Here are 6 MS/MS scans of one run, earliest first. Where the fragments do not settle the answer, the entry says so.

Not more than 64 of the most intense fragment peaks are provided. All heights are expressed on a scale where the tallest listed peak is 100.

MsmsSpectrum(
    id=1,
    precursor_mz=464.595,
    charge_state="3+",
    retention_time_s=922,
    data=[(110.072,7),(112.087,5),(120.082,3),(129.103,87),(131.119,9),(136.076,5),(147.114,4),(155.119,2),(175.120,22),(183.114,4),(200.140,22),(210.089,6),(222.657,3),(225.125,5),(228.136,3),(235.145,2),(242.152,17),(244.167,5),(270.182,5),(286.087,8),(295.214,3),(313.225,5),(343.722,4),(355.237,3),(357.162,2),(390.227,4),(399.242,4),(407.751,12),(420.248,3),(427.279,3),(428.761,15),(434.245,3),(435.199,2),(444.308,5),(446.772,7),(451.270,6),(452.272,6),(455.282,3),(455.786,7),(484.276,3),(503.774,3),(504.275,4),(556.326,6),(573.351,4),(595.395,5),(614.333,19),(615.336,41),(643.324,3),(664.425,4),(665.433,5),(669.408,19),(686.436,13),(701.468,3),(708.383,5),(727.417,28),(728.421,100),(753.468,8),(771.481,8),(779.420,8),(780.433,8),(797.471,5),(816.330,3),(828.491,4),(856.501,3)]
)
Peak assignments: nothing assigned
ID: no reliable match
Observed mass: 1390.763 Da

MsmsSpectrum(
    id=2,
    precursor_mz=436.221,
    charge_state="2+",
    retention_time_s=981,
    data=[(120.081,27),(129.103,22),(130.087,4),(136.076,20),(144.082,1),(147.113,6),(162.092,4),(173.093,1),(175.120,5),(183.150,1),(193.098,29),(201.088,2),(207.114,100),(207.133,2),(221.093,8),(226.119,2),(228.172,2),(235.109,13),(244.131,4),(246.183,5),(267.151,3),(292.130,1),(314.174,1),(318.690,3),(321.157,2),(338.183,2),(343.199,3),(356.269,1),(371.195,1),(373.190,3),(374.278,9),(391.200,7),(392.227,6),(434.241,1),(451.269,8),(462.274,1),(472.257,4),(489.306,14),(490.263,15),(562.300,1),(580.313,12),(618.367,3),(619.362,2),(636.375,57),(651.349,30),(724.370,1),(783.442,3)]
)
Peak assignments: y1 at 175.120 | y2 at 338.183 | y3 at 451.269 | y4 at 580.313 | y5 at 651.349 | b2 at 221.093 | b3 at 292.130 | y2-NH3 at 321.157 | y3-NH3 at 434.241 | y4-H2O at 562.300 | a2 at 193.098 | int. AEL at 314.174 | immonium Y at 136.076
ID: GYAELYR [0.85] or none of these [0.15]
Modified residues: none
Formula: C40H58N10O12
Protein: Nitrogen regulatory protein P-II (DEACI_0608, A0A8S0W7G4)
Protein positions: 44-50
Taxon: Acididesulfobacillus acetoxydans
Observed mass: 870.427 Da
Probably co-isolated: SFFDKVK, 2+, precursor 435.74. Ions: y1 at 147.113 | b2 at 235.109 | y2 at 246.183 | y3 at 374.278 | y4 at 489.306 | y5 at 636.375 | b6 at 724.370 | y6 at 783.442

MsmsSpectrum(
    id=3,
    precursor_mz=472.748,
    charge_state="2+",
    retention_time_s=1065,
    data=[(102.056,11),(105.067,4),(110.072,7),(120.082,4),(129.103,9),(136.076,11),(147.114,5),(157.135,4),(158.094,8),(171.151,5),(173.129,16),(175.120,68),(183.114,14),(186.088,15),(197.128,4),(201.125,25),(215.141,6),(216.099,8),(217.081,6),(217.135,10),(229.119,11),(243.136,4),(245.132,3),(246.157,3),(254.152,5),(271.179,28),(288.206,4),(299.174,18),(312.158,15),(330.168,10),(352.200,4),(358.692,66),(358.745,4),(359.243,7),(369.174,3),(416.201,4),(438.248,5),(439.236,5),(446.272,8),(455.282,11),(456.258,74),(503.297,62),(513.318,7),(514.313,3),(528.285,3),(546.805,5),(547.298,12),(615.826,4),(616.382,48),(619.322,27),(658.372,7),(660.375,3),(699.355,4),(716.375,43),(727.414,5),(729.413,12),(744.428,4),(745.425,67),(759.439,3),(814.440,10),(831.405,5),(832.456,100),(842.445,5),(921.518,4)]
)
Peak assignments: y1 at 147.114 | y6 at 619.322 | y7 at 716.375 | y7++ at 358.692 | y8 at 831.405 | y8++ at 416.201 | b2 at 229.119 | y1-H2O at 129.103 | y7-NH3 at 699.355 | a2 at 201.125 | immonium F at 120.082
ID: IDPFGNGPK [0.50] or none of these [0.50]
Observed mass: 943.481 Da

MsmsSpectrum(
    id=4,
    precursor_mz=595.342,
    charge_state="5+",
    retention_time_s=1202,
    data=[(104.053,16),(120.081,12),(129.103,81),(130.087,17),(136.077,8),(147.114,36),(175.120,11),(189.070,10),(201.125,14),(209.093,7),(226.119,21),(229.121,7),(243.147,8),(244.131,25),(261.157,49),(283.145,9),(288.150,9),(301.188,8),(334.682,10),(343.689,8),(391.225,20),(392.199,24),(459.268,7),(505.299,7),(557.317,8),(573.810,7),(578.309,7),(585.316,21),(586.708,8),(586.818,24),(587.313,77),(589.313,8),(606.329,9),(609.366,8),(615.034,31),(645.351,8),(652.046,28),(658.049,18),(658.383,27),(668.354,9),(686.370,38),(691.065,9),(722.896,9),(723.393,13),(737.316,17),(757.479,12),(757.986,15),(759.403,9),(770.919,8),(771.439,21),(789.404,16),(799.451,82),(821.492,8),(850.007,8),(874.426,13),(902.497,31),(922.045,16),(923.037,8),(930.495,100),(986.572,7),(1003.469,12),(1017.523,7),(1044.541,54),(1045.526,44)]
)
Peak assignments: nothing assigned
ID: none found
Observed mass: 2971.674 Da
Some peaks fit a peptide that may have been co-isolated: RMPSITLMNK, 2+, precursor 595.83. Ions: y1 at 147.114 | y2 at 261.157 | b2 at 288.150 | y3 at 392.199 | b5 at 585.316 | y5 at 606.329 | b6 at 686.370 | b7 at 799.451 | b8 at 930.495

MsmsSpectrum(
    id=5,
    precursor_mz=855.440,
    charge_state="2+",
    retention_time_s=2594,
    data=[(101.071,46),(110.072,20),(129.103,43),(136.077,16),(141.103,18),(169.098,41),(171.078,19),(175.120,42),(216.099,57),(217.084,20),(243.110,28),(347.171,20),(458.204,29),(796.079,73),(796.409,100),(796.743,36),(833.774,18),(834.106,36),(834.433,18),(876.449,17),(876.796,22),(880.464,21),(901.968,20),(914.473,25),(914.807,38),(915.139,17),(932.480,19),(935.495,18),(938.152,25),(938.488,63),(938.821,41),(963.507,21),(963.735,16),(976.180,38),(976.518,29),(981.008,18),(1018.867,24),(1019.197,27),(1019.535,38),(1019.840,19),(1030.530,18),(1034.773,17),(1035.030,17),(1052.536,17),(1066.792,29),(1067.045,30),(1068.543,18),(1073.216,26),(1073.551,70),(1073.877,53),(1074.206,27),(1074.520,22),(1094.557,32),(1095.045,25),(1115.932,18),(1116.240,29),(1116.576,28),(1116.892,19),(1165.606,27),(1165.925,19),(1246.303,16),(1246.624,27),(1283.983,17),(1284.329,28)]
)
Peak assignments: nothing assigned
ID: unidentified
Observed mass: 1708.865 Da

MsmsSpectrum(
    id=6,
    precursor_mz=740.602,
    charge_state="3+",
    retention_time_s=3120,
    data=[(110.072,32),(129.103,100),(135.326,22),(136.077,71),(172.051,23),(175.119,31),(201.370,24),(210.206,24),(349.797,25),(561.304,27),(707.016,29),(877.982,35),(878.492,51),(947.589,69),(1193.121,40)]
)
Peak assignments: nothing assigned
ID: not identified
Observed mass: 2218.784 Da

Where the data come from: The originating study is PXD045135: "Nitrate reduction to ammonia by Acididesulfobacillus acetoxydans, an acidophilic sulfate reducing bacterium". The sample comes from Acididesulfobacillus acetoxydans. Sample conditions: strain: DSM 29876; material: cells; medium: anoxic basal medium with glycerol and yeast extract; time: mid-exponential phase; treatment: nitrate as electron acceptor (20 mM nitrate). Protein digestion was performed with trypsin. Fragmentation: HCD; instrument: Orbitrap Exploris 480.